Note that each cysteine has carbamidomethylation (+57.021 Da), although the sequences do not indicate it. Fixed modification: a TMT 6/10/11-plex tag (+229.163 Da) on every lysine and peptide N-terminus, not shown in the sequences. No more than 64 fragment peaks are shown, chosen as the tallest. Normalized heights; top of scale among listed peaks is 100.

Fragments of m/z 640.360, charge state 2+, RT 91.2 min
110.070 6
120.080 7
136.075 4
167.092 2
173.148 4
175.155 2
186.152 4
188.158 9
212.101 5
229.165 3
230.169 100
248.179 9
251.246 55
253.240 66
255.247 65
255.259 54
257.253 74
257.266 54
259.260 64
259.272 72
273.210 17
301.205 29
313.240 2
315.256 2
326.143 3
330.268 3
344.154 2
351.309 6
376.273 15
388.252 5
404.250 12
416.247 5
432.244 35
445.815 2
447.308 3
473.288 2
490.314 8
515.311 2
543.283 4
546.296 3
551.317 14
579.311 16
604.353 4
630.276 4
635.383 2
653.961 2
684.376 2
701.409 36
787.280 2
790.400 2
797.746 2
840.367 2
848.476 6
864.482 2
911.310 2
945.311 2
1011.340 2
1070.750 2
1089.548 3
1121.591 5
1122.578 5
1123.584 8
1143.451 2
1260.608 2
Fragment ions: 230.169 (whole tag), 701.409 (y4), 432.244 (b2), 301.205 (b1), 273.210 (a1), 579.311 (b3), 376.273 (y1), 551.317 (a3), 404.250 (a2), 490.314 (y2), 120.080 (immonium F), 848.476 (y5), 604.353 (y3), 326.143 (PNN internal), 790.400 (b5), 473.288 (y2-17), 684.376 (y4-17)
Candidate: AMFPNNK (confidence 99%)
Mods: only the fixed ones; Molecular formula: C52[13C]8H96N12[15N]2O14S; Theoretical neutral mass: 1278.7160 Da; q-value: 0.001; From protein: CUB domain-containing protein (MGAL_10B025430, A0A8B6HQM2)

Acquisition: Organism: Mytilus galloprovincialis. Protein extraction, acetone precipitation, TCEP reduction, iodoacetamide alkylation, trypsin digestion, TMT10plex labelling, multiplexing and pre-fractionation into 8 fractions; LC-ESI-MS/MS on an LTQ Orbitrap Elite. The digest was prepared with trypsin. Data acquired on LTQ Orbitrap Elite.